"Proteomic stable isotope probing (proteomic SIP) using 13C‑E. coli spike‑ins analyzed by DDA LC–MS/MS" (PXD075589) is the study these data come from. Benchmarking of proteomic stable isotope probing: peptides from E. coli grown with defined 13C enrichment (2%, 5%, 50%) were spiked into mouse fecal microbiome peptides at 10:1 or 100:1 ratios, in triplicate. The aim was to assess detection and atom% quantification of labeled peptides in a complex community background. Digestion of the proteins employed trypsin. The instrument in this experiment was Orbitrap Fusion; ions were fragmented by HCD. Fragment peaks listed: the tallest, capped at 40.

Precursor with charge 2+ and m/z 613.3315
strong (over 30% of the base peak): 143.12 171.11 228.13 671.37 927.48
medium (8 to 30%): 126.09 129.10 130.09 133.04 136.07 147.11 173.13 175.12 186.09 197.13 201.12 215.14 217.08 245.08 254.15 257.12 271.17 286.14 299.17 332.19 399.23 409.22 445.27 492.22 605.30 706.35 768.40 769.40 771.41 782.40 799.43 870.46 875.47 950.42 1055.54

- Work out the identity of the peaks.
  671.37 = y6, 143.12 = a2, 228.13 = b3, 927.48 = y9, 171.11 = b2, 332.19 = y3, 129.10 = y1-H2O, 147.11 = y1, 271.17 = a4, 782.40 = y7-NH3, 1055.54 = y11, 257.12 = internal GAQ, 870.46 = y8, 445.27 = y4, 299.17 = b4, 799.43 = y7, 409.22 = b6-H2O, 130.09 = y1-NH3, 186.09 = internal GQ

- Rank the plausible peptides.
  GLGAGAQPEIGQK - 0.99